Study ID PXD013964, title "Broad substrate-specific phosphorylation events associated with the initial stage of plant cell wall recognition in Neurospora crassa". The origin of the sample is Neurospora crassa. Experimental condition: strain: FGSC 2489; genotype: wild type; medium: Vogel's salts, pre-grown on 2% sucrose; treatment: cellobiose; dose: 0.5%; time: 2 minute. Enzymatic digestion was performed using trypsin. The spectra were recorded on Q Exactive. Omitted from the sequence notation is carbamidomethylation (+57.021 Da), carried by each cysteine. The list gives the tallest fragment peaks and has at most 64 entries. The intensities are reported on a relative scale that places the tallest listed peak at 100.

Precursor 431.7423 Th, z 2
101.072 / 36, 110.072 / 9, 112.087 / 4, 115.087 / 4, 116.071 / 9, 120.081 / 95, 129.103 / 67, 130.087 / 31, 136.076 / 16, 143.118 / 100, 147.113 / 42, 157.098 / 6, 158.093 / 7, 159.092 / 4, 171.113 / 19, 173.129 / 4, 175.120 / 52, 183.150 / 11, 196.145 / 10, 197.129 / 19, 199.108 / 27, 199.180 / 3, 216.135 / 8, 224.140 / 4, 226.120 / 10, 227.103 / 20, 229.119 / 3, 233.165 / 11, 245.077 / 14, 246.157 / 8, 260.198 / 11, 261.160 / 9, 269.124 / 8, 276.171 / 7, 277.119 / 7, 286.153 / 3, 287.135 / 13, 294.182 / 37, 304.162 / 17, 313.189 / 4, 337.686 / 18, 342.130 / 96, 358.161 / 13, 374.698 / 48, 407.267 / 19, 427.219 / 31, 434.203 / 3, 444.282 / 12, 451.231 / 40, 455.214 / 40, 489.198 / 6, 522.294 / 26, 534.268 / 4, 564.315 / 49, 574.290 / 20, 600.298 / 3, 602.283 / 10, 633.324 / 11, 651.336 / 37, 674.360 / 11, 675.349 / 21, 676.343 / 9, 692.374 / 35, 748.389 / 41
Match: GLQLFER
Assignment confidence: 99%
Other contenders: -
Formula: C39H63N11O11 | Precursor error: -0.9 ppm | Bonds covered: 5 of 6 | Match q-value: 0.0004 | Protein's organism: Neurospora crassa | Neutral mass: 861.470 Da | Order taken from the database: G1-L2
Explained peaks:
175.120 y(1)
304.162 y(2)
451.231 y(3)
564.315 y(4)
692.374 y(5)
171.113 b(2)
158.093 y(1)-NH3
286.153 y(2)-H2O
287.135 y(2)-NH3
434.203 y(3)-NH3
674.360 y(5)-H2O
675.349 y(5)-NH3
337.686 y(5)-H2O²⁺
143.118 a(2)
101.072 imm. Q
112.087 imm. R-NH3
120.081 imm. F